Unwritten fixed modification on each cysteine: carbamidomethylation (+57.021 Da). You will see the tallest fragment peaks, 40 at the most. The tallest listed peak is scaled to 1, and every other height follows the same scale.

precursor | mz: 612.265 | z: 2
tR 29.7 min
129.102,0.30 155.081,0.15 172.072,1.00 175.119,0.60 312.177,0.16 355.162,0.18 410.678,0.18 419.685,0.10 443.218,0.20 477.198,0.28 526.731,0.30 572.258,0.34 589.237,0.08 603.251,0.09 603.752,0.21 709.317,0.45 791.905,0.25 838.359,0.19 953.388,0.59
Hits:
1) GNVDEHEMHR	99%
Molecular formula: C48H74N18O18S
Calculated monoisotopic mass: 1222.5149 Da
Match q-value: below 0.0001
Protein: Phosphoribosylformylglycinamidine cyclo-ligase (purM, Q88MA9)
Protein positions: 288-297
Neutral mass: 1222.515 Da
Order not fixed by the main ion series: G1-N2
Peak labels:
129.102,0.30(n/a) 155.081,0.15(n/a) 172.072,1.00(b2) 175.119,0.60(y1) 312.177,0.16(y2) 355.162,0.18(y5^2) 410.678,0.18(y6-18^2) 419.685,0.10(y6^2) 443.218,0.20(y3) 477.198,0.28(y7^2) 526.731,0.30(y8^2) 572.258,0.34(y4) 589.237,0.08(n/a) 603.251,0.09(parent-18^2) 603.752,0.21(parent-17^2) 709.317,0.45(y5) 791.905,0.25(n/a) 838.359,0.19(y6) 953.388,0.59(y7)

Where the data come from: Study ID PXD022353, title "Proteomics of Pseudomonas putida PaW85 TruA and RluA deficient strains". The sample derives from Pseudomonas putida KT2440. Sample conditions: strain: PaW85 (KT2440 isogenic); material: whole cells; genotype: wild type; medium: M9 glucose + casamino acids; time: mid-log phase. The proteins were cleaved with trypsin. MS used: LTQ Orbitrap XL.